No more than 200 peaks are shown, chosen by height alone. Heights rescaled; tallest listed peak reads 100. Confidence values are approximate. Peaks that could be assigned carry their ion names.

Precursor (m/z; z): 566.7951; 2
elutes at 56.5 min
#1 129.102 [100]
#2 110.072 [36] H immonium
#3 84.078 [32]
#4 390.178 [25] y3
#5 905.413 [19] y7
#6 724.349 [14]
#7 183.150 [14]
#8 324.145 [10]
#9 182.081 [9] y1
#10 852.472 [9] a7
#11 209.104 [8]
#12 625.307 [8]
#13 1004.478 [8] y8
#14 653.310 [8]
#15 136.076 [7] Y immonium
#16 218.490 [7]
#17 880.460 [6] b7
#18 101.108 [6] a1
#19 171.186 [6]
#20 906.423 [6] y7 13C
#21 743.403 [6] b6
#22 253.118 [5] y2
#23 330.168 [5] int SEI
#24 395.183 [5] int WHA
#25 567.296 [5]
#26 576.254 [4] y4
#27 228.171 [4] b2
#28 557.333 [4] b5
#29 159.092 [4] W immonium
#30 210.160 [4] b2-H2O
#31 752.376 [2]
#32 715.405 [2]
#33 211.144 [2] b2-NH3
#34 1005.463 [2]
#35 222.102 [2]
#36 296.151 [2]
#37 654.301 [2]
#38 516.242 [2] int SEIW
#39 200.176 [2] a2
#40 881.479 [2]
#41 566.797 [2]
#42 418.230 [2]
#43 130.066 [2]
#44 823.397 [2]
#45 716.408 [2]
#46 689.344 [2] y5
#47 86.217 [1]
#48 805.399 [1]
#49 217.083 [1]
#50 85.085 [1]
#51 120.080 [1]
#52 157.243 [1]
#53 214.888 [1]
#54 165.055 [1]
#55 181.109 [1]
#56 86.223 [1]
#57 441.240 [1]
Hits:
1. KVSEIWHAY 99%
PTMs: none; Calculated monoisotopic mass: 1131.5713 Da; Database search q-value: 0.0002; Source protein: Zinc finger MYND domain-containing protein 12 (ZMYND12, Q9H0C1); Location: 239-247; Observed mass: 1131.576 Da; Order taken from the database: S3-E4

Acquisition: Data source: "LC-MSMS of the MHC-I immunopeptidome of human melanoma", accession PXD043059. Sampled organism(s): Homo sapiens. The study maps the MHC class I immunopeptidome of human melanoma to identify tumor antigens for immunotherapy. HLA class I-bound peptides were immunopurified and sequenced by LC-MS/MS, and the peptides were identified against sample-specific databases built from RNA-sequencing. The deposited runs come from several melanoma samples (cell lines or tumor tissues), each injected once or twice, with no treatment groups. The sample: extract: MHC class I immunoprecipitated peptides. These peptides were analyzed without prior protease digestion. The data come from orbitrap.